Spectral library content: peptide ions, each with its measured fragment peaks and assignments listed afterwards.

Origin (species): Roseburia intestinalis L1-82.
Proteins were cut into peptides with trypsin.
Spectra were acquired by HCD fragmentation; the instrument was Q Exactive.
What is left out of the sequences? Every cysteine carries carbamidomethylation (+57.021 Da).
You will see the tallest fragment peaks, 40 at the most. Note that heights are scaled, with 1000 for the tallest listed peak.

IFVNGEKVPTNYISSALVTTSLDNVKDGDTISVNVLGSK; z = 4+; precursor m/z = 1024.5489
291.166: 640 = y3, 313.151: 227 = internal-PTN, 359.192: 287 = internal-ISSA, 360.228: 264 = b3, 404.250: 626 = y4, 448.218: 170, 476.214: 406 = internal-PTNY, 503.320: 231 = y5, 528.278: 226, 589.298: 278 = internal-PTNYI,
600.323: 222 = b11^2, 617.361: 550 = y6, 627.347: 179, 660.337: 200 = b6, 667.860: 263, 673.346: 221 = b12-NH3^2, 681.855: 835 = b12^2, 716.433: 230 = y7, 738.396: 202 = b13^2, 803.463: 896 = y8,
807.421: 202, 851.942: 256 = b16-H2O^2, 880.954: 197 = y17^2, 887.499: 1000 = b8, 933.456: 166, 981.014: 279 = y19^2, 1017.597: 311 = y10, 1031.539: 400 = y20^2, 1073.556: 169 = y21-NH3^2, 1082.060: 915 = y21^2,
1103.555: 202, 1131.596: 764 = y22^2, 1188.136: 592 = y23^2, 1199.645: 302 = b11, 1267.172: 195 = y25^2, 1304.672: 449 = y13, 1310.687: 623 = y26^2, 1362.710: 378 = b12, 1432.771: 480 = y14, 1760.883: 197 = y17
ID confidence: 99%

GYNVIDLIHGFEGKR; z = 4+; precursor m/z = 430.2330
129.102: 107, 136.076: 911 = immonium Y, 141.102: 105, 143.118: 43, 147.113: 37, 149.024: 80, 167.056: 110, 169.097: 145, 175.119: 191 = y1, 185.165: 119,
186.124: 560 = internal-GK, 193.097: 1000 = a2, 193.105: 39, 201.123: 171 = internal-ID-CO, 202.108: 77, 208.953: 923, 210.950: 399, 214.119: 101 = internal-NV, 221.092: 174 = b2, 229.118: 228 = internal-ID,
282.182: 47, 318.923: 107, 320.919: 162, 335.136: 79 = b3, 342.203: 125 = internal-IDL, 344.977: 289, 355.069: 149, 359.028: 361, 360.236: 97 = y3, 361.027: 74,
411.849: 86, 413.077: 88, 415.037: 118, 415.717: 555 = y7^2, 472.261: 99 = y8^2, 529.303: 74, 586.315: 378 = y10^2, 642.857: 154 = y11^2, 693.367: 444 = y6, 830.427: 277 = y7
ID confidence: 99%